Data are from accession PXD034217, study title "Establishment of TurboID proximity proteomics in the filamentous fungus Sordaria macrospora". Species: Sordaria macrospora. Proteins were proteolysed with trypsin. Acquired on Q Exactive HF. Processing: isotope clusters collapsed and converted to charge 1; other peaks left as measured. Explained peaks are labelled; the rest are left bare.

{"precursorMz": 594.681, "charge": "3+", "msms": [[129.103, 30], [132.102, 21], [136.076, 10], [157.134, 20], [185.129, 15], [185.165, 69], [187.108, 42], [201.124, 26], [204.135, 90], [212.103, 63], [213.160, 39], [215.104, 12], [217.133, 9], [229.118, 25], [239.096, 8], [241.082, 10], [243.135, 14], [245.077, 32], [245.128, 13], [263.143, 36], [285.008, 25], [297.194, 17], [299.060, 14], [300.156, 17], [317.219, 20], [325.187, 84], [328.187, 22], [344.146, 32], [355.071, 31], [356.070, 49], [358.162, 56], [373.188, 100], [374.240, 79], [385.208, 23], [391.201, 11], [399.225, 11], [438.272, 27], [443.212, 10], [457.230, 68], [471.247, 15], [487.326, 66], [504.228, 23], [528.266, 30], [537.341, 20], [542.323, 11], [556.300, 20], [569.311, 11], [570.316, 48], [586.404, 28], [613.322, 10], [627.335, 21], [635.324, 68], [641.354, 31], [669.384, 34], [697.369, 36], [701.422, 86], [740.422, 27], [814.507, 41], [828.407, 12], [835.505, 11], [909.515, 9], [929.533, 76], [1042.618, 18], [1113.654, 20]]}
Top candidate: unassigned
Measured neutral mass: 1781.021 Da